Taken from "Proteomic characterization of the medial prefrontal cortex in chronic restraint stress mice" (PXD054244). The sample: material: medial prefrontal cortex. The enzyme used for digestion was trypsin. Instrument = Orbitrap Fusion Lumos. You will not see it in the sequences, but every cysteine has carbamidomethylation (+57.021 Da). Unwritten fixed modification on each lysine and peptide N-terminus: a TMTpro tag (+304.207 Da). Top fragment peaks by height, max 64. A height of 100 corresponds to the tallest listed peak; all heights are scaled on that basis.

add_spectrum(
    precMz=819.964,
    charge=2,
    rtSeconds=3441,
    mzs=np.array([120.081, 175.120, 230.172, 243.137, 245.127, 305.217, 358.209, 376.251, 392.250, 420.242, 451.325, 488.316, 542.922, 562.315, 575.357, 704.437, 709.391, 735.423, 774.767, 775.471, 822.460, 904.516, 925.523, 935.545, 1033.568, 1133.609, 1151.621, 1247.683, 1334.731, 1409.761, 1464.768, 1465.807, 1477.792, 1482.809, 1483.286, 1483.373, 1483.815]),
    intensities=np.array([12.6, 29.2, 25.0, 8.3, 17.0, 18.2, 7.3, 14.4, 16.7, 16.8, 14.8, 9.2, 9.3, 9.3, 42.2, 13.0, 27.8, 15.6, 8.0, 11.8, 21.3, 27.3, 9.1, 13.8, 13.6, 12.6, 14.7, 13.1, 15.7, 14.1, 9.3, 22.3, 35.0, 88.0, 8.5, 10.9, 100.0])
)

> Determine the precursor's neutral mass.
1637.913 Da. Working: subtract the proton mass 1.00728 from the m/z, then multiply by 2.

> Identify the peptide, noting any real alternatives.
SLTESLESILSR 0.90

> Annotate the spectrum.
575.357 -> y(5), 175.120 -> y(1), 904.516 -> y(8), 822.460 -> b(5), 305.217 -> whole tag, 245.127 -> y(2)-NH3, 392.250 -> b(1), 735.423 -> b(4), 1151.621 -> b(8), 935.545 -> b(6), 1033.568 -> y(9), 1247.683 -> y(11), 1133.609 -> b(8)-H2O, 358.209 -> y(3)-NH3

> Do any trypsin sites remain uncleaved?
No missed cleavages.

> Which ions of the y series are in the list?
y1, y5, y8, y9 and y11.

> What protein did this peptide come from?
TBC1 domain family member 1 (Tbc1d1, Q60949), residues 497 to 508.